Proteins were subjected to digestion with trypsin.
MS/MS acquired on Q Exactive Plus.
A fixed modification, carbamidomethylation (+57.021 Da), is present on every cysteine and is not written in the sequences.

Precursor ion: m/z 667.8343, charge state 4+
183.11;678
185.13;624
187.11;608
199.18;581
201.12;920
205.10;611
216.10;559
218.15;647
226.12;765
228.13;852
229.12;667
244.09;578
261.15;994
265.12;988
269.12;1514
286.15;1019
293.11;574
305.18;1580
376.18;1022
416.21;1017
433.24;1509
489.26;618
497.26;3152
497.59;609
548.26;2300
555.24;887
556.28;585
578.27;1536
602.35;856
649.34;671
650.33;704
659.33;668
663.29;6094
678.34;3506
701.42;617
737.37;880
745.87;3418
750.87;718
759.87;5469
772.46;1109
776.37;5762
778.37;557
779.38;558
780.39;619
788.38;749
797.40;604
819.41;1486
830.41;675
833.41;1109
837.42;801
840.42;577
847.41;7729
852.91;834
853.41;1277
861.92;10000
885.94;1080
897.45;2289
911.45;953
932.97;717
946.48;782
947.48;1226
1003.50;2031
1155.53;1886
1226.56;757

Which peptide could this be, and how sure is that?
#1 ERPGRKPGDFGTGYFGVALDDQSAK 0.99

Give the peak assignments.
- 185.13: internal AL
- 201.12: y2-NH3
- 205.10: internal FG
- 216.10: internal QS
- 218.15: y2
- 228.13: internal GVA
- 229.12: internal LD
- 244.09: internal DQ
- 269.12: b2-NH3
- 286.15: b2
- 305.18: y3
- 416.21: y4-NH3
- 433.24: y4
- 497.26: b9²⁺
- 548.26: y5
- 663.29: y6
- 678.34: b13²⁺
- 750.87: b14-H2O²⁺
- 759.87: b14²⁺
- 776.37: y7
- 833.41: b15²⁺
- 847.41: y8
- 852.91: b16-H2O²⁺
- 853.41: b16-NH3²⁺
- 861.92: b16²⁺
- 911.45: b17²⁺
- 946.48: y9
- 1003.50: y10

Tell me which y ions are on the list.
y2, y3, y4, y5, y6, y7, y8, y9 and y10.

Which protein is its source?
Protein fucoxanthin chlorophyll a/c protein (Lhcf17, B7GC99), residues 142 to 166.